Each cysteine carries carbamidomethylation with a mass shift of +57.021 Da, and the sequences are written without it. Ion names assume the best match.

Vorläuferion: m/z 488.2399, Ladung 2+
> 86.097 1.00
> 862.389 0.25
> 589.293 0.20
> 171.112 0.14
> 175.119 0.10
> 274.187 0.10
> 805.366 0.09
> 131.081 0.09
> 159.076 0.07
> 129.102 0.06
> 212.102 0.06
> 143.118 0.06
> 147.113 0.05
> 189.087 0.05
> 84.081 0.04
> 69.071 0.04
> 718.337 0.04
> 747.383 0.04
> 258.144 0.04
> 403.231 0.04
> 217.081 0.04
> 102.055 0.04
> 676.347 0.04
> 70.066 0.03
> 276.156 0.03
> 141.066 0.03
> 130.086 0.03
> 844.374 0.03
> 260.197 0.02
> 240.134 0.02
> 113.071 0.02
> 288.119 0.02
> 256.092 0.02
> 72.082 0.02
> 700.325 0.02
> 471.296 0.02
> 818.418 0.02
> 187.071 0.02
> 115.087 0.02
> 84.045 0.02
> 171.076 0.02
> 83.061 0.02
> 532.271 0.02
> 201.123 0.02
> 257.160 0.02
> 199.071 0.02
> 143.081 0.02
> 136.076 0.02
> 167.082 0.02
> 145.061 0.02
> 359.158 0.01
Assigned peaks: 72.082 is imm V | 84.045 is imm E-H2O | 86.097 is imm L/I | 102.055 is imm E | 143.118 is a2 | 145.061 is int GS | 159.076 is int EG-CO | 171.112 is b2 | 175.119 is y1 | 187.071 is int EG | 189.087 is int SE-CO | 199.071 is int SE-H2O | 217.081 is int SE | 240.134 is b3-H2O | 257.160 is y2-NH3 | 258.144 is b3 | 274.187 is y2 | 403.231 is y3 | 532.271 is y4 | 589.293 is y5 | 700.325 is y6-H2O | 718.337 is y6 | 805.366 is y7 | 844.374 is y8-H2O | 862.389 is y8
Putative peptide: IGSEGEEVR
Conf.: high, 99%
Modified residues: none
Mass error: -1.7 ppm
Backbone bonds with an ion: 8 of 8
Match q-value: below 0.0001

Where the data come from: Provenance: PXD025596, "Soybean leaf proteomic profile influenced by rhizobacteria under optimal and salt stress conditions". This one is from Glycine max. Leaf protein extracted with a plant total protein kit after methanol/acetone washes, tryptic digestion, shotgun LC-MS/MS on Orbitrap, Mascot search against soybean RefSeq. Sample conditions: material: leaf; setting: growth chamber, vermiculite; time: 28 days after planting. Peptides were generated by digestion with trypsin. The mass spectrometer was Q Exactive HF.